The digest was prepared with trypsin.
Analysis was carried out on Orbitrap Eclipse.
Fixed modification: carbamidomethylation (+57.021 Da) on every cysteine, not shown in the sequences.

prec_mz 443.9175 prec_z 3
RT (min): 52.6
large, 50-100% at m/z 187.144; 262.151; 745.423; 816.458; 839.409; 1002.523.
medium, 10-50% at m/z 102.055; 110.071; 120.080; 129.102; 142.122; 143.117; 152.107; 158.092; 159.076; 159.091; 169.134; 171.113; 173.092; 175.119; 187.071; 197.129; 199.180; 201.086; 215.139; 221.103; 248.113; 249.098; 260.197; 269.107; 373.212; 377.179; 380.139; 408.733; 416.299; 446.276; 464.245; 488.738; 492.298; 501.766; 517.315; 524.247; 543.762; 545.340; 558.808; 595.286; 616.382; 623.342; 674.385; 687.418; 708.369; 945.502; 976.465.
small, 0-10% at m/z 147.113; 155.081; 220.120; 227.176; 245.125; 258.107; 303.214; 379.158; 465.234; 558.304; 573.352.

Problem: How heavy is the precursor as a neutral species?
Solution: Take the m/z, subtract 1.00728, multiply what remains by 3, and you get 1328.731 Da.

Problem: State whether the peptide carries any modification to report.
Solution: No, none to report.

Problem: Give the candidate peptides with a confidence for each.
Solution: LTLGEAAEEIKR (99%)

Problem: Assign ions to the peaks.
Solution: a2 at 187.144; y9 at 1002.523; y7 at 816.458; y6 at 745.423; y1 at 175.119; y5 at 674.385; b2 at 215.139; y9^2+ at 501.766; y4 at 545.340; b2-H2O at 197.129; y7^2+ at 408.733; E immonium at 102.055; y8 at 945.502; y3 at 416.299; y1-NH3 at 158.092; y10^2+ isotope at 558.808; y6^2+ at 373.212; y8-H2O^2+ at 464.245; y2 at 303.214; int. GEA at 258.107; y10^2+ at 558.304
Further peaks fit a co-eluting peptide: LIQHMIAFDSR, 3+, precursor 444.24. Ions: b2 at 227.176; y2 at 262.151; y3 at 377.179; y4 at 524.247; y5 at 595.286; y6 at 708.369; y7 at 839.409; y8 at 976.465